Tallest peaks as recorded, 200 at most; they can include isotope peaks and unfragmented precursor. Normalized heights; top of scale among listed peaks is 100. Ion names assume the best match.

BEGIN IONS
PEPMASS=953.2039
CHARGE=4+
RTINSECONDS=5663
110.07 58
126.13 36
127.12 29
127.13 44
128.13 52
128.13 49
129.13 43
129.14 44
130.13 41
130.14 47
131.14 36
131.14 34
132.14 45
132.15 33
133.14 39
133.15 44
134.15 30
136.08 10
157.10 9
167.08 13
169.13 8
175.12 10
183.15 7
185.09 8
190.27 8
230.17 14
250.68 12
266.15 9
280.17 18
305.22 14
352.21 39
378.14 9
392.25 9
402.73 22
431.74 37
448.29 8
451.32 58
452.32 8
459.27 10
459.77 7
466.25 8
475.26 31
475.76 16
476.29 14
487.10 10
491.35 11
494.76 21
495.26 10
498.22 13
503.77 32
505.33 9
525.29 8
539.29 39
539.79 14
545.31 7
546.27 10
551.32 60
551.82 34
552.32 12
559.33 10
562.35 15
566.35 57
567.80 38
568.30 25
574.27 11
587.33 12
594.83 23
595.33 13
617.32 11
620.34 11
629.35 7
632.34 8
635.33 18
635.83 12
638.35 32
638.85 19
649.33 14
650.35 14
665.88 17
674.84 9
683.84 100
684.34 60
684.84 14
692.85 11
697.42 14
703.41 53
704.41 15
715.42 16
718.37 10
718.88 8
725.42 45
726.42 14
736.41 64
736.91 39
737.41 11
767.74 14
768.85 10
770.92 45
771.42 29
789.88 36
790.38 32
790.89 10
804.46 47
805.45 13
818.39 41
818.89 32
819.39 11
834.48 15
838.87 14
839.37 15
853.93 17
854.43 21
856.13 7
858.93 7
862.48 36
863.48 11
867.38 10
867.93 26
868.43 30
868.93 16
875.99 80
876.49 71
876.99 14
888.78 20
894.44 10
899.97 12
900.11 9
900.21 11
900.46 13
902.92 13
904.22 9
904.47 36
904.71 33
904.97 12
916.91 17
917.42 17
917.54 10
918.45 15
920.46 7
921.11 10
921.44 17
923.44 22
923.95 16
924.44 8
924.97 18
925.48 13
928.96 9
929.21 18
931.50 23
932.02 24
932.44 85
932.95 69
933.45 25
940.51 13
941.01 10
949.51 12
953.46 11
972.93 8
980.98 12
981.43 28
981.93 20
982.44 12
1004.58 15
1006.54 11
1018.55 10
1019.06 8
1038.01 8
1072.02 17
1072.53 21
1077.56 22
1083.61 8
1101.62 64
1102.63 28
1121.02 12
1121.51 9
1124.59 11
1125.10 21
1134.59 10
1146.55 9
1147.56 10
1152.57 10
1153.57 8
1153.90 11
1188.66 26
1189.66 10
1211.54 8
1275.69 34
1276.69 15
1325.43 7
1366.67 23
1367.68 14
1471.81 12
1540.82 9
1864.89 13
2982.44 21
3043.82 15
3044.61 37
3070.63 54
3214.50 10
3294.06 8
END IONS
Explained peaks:
y1: 451.32
y2: 566.35
y3: 703.41
y3++: 352.21
y4: 804.46
y4++: 402.73
y5: 917.54
y5++: 459.27
y6: 1004.58
y7: 1101.62
y7++: 551.32
y8: 1188.66
y8++: 594.83
y9: 1275.69
y9++: 638.35
y11: 1471.81
y11++: 736.41
b1: 392.25
b2: 505.33
b3: 562.35
b4: 725.42
b5: 862.48
b5++: 431.74
b6: 949.51
b6++: 475.26
b7++: 503.77
b8: 1077.56
b8++: 539.29
b9: 1134.59
b9++: 567.80
b10++: 649.33
b13++: 838.87
b14++: 867.38
b15++: 916.91
b16++: 981.43
y7-H2O: 1083.61
y9-H2O++: 629.35
y12-H3PO4: 1540.82
y12-H3PO4++: 770.92
y14-H3PO4++: 875.99
y15-H3PO4++: 940.51
y17-H3PO4++: 1018.55
y19-H3PO4++: 1124.59
b6-H2O: 931.50
b6-H2O++: 466.25
b7-H2O++: 494.76
b11-H3PO4: 1366.67
b11-H3PO4++: 683.84
b13-H3PO4++: 789.88
b14-H3PO4++: 818.39
b15-H3PO4++: 867.93
b16-H3PO4++: 932.44
b17-H3PO4++: 980.98
b19-H3PO4++: 1121.02
a4: 697.42
a5: 834.48
internal GV: 157.10
internal SP-H2O: 167.08
internal SP: 185.09
internal PIS[+79.9663]: 378.14
internal PDGVE: 498.22
internal PIS[+79.9663]PV: 574.27
Imm-H: 110.07
Imm-Y: 136.08
whole tag: 305.22
tag reporter: 126.13
tag reporter: 127.12
tag reporter: 127.13
tag reporter: 128.13
tag reporter: 128.13
tag reporter: 129.13
tag reporter: 129.14
tag reporter: 130.13
tag reporter: 130.14
tag reporter: 131.14
tag reporter: 131.14
tag reporter: 132.14
tag reporter: 132.15
tag reporter: 133.14
tag reporter: 133.15
tag reporter: 134.15
y1 iso1: 452.32
y5++ iso1: 459.77
b6++ iso1: 475.76
b7-H2O++ iso1: 495.26
b8++ iso1: 539.79
y7++ iso1: 551.82
y7++ iso2: 552.32
b9++ iso1: 568.30
y8++ iso1: 595.33
y9++ iso1: 638.85
b11-H3PO4++ iso1: 684.34
b11-H3PO4++ iso2: 684.84
y3 iso1: 704.41
b4 iso1: 726.42
y11++ iso1: 736.91
y11++ iso2: 737.41
y12-H3PO4++ iso1: 771.42
b13-H3PO4++ iso1: 790.38
b13-H3PO4++ iso2: 790.89
y4 iso1: 805.45
b14-H3PO4++ iso1: 818.89
b14-H3PO4++ iso2: 819.39
b13++ iso1: 839.37
b5 iso1: 863.48
b15-H3PO4++ iso1: 868.43
b15-H3PO4++ iso2: 868.93
y14-H3PO4++ iso1: 876.49
y14-H3PO4++ iso2: 876.99
b15++ iso1: 917.42
b16-H3PO4++ iso1: 932.95
b16-H3PO4++ iso2: 933.45
y15-H3PO4++ iso1: 941.01
b16++ iso1: 981.93
b16++ iso2: 982.44
y7 iso1: 1102.63
y19-H3PO4++ iso1: 1125.10
y8 iso1: 1189.66
y9 iso1: 1276.69
b11-H3PO4 iso1: 1367.68
Best hit: [+304.2071]-SLGYHSGAGYS[+79.9663]PDGVEPIS[+79.9663]PVSSPSLTHDK[+304.2071] (confidence 99%)
Modifications: a TMTpro tag on the N-terminus, phosphorylation on S11, phosphorylation on S19 and a TMTpro tag on K30
Matched intensity: 75%
Cleavages seen: 24 of 29
Protein: Nuclear receptor corepressor 2 (Ncor2, Q9WU42)
Protein positions: 1994-2023
Species: Mus musculus
Neutral mass: 3808.786 Da

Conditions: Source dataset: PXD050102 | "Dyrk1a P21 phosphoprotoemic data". Source species: Mus musculus. The study characterises knock-in mice carrying a human autism-linked Dyrk1a frameshift mutation (I48K) and tests whether early chronic lithium treatment rescues their phenotypes. Whole-brain phospho-proteomes were compared between wild-type and mutant mice, vehicle- or lithium-treated, at postnatal day 21. Only two fraction runs are deposited, so each run likely holds several conditions. Whole brains snap-frozen, trypsin-digested, fractionated by solid-phase extraction; phosphopeptides enriched by site-specific antibody immunoaffinity (protein A beads); LC-MS/MS on Orbitrap Fusion. The sample: material: whole brain; time: postnatal day 21; extract: phosphopeptide immunoaffinity enrichment. The proteins were cleaved with trypsin. These are HCD spectra acquired on Orbitrap Fusion.